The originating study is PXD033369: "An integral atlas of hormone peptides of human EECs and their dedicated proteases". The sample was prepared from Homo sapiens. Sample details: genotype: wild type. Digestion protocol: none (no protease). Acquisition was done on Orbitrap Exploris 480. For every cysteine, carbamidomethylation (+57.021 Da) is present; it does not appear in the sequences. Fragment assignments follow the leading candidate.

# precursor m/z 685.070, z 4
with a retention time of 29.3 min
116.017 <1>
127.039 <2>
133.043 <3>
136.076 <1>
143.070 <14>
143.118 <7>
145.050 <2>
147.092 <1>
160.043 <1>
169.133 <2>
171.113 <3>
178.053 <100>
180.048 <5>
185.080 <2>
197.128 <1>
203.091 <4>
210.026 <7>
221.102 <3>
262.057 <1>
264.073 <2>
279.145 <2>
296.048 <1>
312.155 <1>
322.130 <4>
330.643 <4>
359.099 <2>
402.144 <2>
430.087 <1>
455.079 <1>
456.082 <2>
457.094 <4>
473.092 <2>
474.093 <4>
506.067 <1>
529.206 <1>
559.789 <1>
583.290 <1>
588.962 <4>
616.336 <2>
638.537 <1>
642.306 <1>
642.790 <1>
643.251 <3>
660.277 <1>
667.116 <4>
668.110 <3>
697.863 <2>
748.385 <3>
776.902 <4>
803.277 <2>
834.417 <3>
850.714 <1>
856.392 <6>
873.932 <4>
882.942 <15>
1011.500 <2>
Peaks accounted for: 748.385 -> y6, 559.789 -> y9(2+) +NQK, 616.336 -> y10(2+) +L, 697.863 -> y11(2+) +Y, 776.902 -> y13(2+) +GT, 834.417 -> y14(2+) +D, 882.942 -> y15(2+) +P, 588.962 -> y15(3+), 642.306 -> y16(3+) +C, 856.392 -> y22(3+), 171.113 -> b2 +AV, 873.932 -> y15-H2O(2+), 143.118 -> a2, 312.155 -> PVD internal, 529.206 -> PVDGC internal, 643.251 -> PVDGCN internal, 133.043 -> imm. C(cam), 136.076 -> imm. Y
Candidate: AVPVDGCNCPDGTYLNQKGECVRK
Assignment confidence: 90%
Alternative assignments: n/a
PTMs: only the fixed ones
Molecular formula: C112H181N35O39S3
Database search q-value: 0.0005
Organism: Homo sapiens
Neutral mass: 2736.251 Da